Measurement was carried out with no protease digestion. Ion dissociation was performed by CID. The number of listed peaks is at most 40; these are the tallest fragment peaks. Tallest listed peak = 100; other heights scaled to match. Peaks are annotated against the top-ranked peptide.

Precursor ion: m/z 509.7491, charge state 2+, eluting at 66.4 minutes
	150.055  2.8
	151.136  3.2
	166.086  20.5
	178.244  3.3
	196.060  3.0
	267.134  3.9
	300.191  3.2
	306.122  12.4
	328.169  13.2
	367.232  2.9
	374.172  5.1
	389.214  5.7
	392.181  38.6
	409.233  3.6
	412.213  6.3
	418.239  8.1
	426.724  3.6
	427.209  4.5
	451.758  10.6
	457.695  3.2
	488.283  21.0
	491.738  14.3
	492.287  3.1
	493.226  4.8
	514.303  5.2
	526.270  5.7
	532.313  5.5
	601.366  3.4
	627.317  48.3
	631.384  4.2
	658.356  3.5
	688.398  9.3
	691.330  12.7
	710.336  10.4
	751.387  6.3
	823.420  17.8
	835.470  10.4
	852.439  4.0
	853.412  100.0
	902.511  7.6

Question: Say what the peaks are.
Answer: {"y1": 166.086, "y3": 392.181, "y4": 493.226, "y6": 691.330, "b3": 328.169, "b5": 526.270, "b6": 627.317, "b8": 853.412, "y3-H2O": 374.172}

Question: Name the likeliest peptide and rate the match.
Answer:
1. MPVPTTPEF: 99%
Probable second peptide in the scan: ALFSLVDRV [z=2] - y3 389.214, y4 488.283, b5 532.313, y5 601.366, b6 631.384, y6 688.398, y7 835.470, b8 902.511